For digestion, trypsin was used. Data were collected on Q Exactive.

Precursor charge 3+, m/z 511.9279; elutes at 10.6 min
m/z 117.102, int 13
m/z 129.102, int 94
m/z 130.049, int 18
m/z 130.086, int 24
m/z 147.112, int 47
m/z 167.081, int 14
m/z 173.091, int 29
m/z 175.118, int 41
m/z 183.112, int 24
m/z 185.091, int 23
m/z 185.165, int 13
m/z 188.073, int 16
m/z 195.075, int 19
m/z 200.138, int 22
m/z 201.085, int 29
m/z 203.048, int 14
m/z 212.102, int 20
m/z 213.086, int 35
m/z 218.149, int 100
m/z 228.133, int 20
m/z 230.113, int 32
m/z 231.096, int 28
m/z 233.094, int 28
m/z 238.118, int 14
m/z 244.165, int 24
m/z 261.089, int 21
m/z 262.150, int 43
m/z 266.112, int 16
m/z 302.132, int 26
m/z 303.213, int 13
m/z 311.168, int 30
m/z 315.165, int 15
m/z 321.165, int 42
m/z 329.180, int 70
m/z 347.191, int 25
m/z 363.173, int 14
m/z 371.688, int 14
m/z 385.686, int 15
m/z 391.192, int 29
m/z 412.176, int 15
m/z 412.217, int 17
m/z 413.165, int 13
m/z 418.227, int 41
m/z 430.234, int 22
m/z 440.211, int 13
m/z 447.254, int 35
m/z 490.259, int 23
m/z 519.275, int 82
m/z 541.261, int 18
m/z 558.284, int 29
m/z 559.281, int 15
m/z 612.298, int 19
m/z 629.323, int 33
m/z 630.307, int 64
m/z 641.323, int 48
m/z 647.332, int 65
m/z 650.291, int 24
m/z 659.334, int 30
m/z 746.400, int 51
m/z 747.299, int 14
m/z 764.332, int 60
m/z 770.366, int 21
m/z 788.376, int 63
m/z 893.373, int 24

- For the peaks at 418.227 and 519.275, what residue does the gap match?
  Here the gap is 101.048, a match for threonine (T) with its residue mass of 101.048.

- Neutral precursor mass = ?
  Applying (m/z − 1.00728) × 3 yields 1532.762 Da.

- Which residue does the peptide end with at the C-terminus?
  Residue: lysine (K).

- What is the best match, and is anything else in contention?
  KAETQTEVQTAEAK
Certainty: 99%
Other candidates: none close

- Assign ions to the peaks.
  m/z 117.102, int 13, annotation unassigned
m/z 129.102, int 94, annotation y1-H2O
m/z 130.049, int 18, annotation unassigned
m/z 130.086, int 24, annotation y1-NH3
m/z 147.112, int 47, annotation y1
m/z 167.081, int 14, annotation unassigned
m/z 173.091, int 29, annotation internal TA
m/z 175.118, int 41, annotation unassigned
m/z 183.112, int 24, annotation b2-NH3
m/z 185.091, int 23, annotation unassigned
m/z 185.165, int 13, annotation unassigned
m/z 188.073, int 16, annotation unassigned
m/z 195.075, int 19, annotation unassigned
m/z 200.138, int 22, annotation b2
m/z 201.085, int 29, annotation internal AE
m/z 203.048, int 14, annotation unassigned
m/z 212.102, int 20, annotation internal TQ-H2O
m/z 213.086, int 35, annotation internal ET-H2O
m/z 218.149, int 100, annotation y2
m/z 228.133, int 20, annotation internal VQ
m/z 230.113, int 32, annotation internal TQ
m/z 231.096, int 28, annotation internal ET
m/z 233.094, int 28, annotation unassigned
m/z 238.118, int 14, annotation unassigned
m/z 244.165, int 24, annotation unassigned
m/z 261.089, int 21, annotation unassigned
m/z 262.150, int 43, annotation unassigned
m/z 266.112, int 16, annotation unassigned
m/z 302.132, int 26, annotation internal AET
m/z 303.213, int 13, annotation unassigned
m/z 311.168, int 30, annotation b3-H2O
m/z 315.165, int 15, annotation y6-H2O^2
m/z 321.165, int 42, annotation b6-H2O^2
m/z 329.180, int 70, annotation b3
m/z 347.191, int 25, annotation y3
m/z 363.173, int 14, annotation unassigned
m/z 371.688, int 14, annotation unassigned
m/z 385.686, int 15, annotation b7-H2O^2
m/z 391.192, int 29, annotation unassigned
m/z 412.176, int 15, annotation unassigned
m/z 412.217, int 17, annotation b4-H2O
m/z 413.165, int 13, annotation unassigned
m/z 418.227, int 41, annotation y4
m/z 430.234, int 22, annotation unassigned
m/z 440.211, int 13, annotation unassigned
m/z 447.254, int 35, annotation unassigned
m/z 490.259, int 23, annotation unassigned
m/z 519.275, int 82, annotation y5
m/z 541.261, int 18, annotation b5-NH3
m/z 558.284, int 29, annotation b5
m/z 559.281, int 15, annotation unassigned
m/z 612.298, int 19, annotation unassigned
m/z 629.323, int 33, annotation y6-H2O
m/z 630.307, int 64, annotation y6-NH3
m/z 641.323, int 48, annotation b6-H2O
m/z 647.332, int 65, annotation y6
m/z 650.291, int 24, annotation unassigned
m/z 659.334, int 30, annotation b6
m/z 746.400, int 51, annotation y7
m/z 747.299, int 14, annotation unassigned
m/z 764.332, int 60, annotation unassigned
m/z 770.366, int 21, annotation b7-H2O
m/z 788.376, int 63, annotation b7
m/z 893.373, int 24, annotation unassigned

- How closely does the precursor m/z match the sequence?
  With a calculated m/z of 511.9300, the error comes to -4.1 ppm.

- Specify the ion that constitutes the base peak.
  The peak at m/z 218.149 belongs to y2, i.e. the last 2 residues (AK), charge 1+.

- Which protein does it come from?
  Iron-sulfur cluster assembly scaffold protein IscU (iscU, A0A0K2GID4), residues 123 to 136.